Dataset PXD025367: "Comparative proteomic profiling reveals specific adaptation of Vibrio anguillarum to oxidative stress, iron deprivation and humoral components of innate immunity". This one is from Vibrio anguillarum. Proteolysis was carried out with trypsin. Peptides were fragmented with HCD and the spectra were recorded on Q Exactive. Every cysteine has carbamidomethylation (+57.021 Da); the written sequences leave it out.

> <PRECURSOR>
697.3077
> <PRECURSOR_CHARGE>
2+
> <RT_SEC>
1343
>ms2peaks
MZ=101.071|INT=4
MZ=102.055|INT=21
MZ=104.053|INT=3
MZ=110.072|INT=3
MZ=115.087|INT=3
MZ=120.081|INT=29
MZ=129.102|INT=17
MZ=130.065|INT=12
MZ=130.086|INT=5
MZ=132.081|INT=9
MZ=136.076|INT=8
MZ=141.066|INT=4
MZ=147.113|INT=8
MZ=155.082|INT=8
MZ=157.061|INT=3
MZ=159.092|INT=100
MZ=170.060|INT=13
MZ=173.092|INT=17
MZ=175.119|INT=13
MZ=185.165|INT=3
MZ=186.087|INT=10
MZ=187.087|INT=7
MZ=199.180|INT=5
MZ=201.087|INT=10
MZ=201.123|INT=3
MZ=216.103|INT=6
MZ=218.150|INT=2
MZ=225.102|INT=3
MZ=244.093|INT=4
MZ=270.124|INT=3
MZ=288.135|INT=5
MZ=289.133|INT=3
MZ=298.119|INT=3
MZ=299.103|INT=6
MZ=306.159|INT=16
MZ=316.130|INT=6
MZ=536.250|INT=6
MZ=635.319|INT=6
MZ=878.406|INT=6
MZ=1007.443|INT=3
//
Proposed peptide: AEWENEVTEMR
Assignment confidence: 0.99
Close rivals: none close
PTMs: none | Mass error: +2.1 ppm | Matched intensity: 57% | Precursor neutral mass: 1392.601 Da | Residues the ladder does not order: A1-E2, N5-E6, T8-E9
Matched peaks: 159.092 [imm W]; 102.055 [imm E]; 173.092 [a2]; 306.159 [y2]; 175.119 [y1]; 201.087 [b2]; 635.319 [y5]; 536.250 [y4]; 878.406 [y7]; 316.130 [EW internal]; 288.135 [EW-CO internal]; 244.093 [EN internal]; 1007.443 [y8]; 298.119 [EW-H2O internal]; 201.123 [VT internal]; 104.053 [imm M]; 289.133 [y2-NH3]